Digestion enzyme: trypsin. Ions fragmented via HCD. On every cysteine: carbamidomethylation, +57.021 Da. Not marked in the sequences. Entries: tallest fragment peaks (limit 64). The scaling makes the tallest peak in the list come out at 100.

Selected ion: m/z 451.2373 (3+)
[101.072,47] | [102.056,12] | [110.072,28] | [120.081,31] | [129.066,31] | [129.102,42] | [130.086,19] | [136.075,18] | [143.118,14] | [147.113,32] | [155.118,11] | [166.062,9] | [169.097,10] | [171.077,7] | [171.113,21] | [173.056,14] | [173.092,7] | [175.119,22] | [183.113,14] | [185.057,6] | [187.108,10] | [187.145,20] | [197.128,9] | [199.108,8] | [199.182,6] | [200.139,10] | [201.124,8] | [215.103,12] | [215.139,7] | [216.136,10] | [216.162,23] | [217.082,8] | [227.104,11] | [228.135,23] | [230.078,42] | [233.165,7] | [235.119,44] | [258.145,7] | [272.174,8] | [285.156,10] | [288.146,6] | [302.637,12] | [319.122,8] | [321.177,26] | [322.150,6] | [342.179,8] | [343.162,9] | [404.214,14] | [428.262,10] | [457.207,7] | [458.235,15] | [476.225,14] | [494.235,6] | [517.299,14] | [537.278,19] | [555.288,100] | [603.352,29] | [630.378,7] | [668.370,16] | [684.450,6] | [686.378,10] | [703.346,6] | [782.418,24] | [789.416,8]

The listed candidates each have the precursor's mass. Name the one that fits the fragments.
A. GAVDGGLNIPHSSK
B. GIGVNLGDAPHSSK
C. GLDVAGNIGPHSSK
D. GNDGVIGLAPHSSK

GAVDGGLNIPHSSK (A). The number of matched b and y ions is 10 for A, 6 for B, 5 for C and 4 for D.

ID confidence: 99%
Peak assignments:
y1: 147.11
y3: 321.18
y4: 458.24
y5: 555.29
y6: 668.37
y7: 782.42
b2: 129.07
b3: 228.14
b4: 343.16
b6: 457.21
y1-H2O: 129.10
y1-NH3: 130.09
y2-H2O: 216.14
y5-H2O: 537.28
a2: 101.07
a3: 200.14
internal DGG: 230.08
internal GLN: 285.16
internal PHS: 322.15
internal GGLN: 342.18
Imm-H: 110.07